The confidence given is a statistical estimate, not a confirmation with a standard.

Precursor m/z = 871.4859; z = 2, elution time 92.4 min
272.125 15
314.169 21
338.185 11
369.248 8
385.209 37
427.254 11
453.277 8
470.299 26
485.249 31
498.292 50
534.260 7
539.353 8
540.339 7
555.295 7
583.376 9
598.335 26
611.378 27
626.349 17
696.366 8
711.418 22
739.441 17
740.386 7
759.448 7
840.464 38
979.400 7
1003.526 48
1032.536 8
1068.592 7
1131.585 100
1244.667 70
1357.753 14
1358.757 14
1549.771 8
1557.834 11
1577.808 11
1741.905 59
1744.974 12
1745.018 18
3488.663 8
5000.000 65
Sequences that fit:
- IAEALLQYEILFYR | high
Mods: none | Elemental formula: C84H128N18O22 | Calculated mass: 1740.9451 Da | Cleavages seen: 11 of 13 | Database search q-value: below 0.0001
Interpreted peaks:
272.125 15 int. AEA
314.169 21 b3
338.185 11 y2
369.248 8 none
385.209 37 b4
427.254 11 int. EALL
453.277 8 none
470.299 26 a5
485.249 31 y3
498.292 50 b5
534.260 7 int. LQYE
539.353 8 none
540.339 7 none
555.295 7 none
583.376 9 none
598.335 26 y4
611.378 27 b6
626.349 17 none
696.366 8 none
711.418 22 y5
739.441 17 b7
740.386 7 none
759.448 7 none
840.464 38 y6
979.400 7 none
1003.526 48 y7
1032.536 8 none
1068.592 7 none
1131.585 100 y8
1244.667 70 y9
1357.753 14 y10
1358.757 14 y10 M+1
1549.771 8 none
1557.834 11 y12
1577.808 11 none
1741.905 59 none
1744.974 12 none
1745.018 18 none
3488.663 8 none
5000.000 65 none

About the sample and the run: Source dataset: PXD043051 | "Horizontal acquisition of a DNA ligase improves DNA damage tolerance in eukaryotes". Source organism: Adineta vaga. The sample: material: whole animal soluble protein extract. The enzyme used for digestion was trypsin. Source instrument: timsTOF Pro.